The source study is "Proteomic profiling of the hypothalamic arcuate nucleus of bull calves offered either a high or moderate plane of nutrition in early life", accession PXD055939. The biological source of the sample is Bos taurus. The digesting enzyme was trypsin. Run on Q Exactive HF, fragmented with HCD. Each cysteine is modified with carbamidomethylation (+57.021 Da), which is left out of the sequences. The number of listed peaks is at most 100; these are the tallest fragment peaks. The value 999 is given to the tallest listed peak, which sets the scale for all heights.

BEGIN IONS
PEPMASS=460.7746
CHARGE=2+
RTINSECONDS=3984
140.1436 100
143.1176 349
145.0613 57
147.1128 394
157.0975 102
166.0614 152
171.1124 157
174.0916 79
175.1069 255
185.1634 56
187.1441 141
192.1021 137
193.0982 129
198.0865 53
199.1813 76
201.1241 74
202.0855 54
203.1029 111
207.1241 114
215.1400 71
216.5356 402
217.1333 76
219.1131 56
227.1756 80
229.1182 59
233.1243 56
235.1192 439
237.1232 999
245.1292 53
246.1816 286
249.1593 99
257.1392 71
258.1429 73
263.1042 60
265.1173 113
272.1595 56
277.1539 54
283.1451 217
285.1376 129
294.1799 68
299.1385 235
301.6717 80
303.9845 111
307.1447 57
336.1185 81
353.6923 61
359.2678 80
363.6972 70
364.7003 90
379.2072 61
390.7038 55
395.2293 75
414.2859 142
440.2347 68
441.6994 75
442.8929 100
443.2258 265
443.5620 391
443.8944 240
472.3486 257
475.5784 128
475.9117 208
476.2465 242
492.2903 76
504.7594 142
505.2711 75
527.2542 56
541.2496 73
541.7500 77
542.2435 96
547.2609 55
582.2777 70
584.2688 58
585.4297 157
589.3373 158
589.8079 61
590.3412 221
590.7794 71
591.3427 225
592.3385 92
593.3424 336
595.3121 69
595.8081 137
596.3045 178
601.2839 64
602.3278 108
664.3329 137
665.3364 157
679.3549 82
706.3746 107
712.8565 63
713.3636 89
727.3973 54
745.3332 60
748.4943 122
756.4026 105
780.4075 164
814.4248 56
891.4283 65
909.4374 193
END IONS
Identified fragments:
- 147.1128: y1+
- 246.1816: y2+
- 472.3486: y4+
- 585.4297: y5+
- 748.4943: y6+
- 336.1185: b3+
- 359.2678: y3+
- 145.0613: a2+
Interpretation: GDYILIVK
Probability correct: 0.90
Mods: none | Formula: C44H73N9O12 | Cleavages seen: 6 of 7 | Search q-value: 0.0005